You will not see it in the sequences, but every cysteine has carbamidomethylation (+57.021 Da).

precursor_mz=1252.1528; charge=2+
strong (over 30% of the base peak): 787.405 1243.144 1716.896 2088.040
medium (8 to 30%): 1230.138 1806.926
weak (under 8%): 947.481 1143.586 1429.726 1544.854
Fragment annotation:
787.405,y8
1143.586,y12
1429.726,y15 +SQA
1806.926,y18 +TYL
1544.854,b14
1716.896,b16 +GD
2088.040,b20
1243.144,prec-18(2+)
Top candidate: RVQLAETYLSQAALGDANADAIGR - 0.90
PTMs: none
Calculated monoisotopic mass: 2502.2827 Da
Intensity explained: 95%
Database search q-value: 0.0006
Order not shown by the fragments: R1-E6, T7-L9, S10-A12, A13-L14, G15-D16, A17-D20, A21-R24

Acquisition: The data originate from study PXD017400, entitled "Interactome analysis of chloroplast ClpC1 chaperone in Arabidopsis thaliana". Organism of origin: Arabidopsis thaliana. Sample conditions: material: rosette leaf, StrepTactin affinity eluate. Peptides were produced with trypsin as the protease. The spectra were recorded on Q Exactive.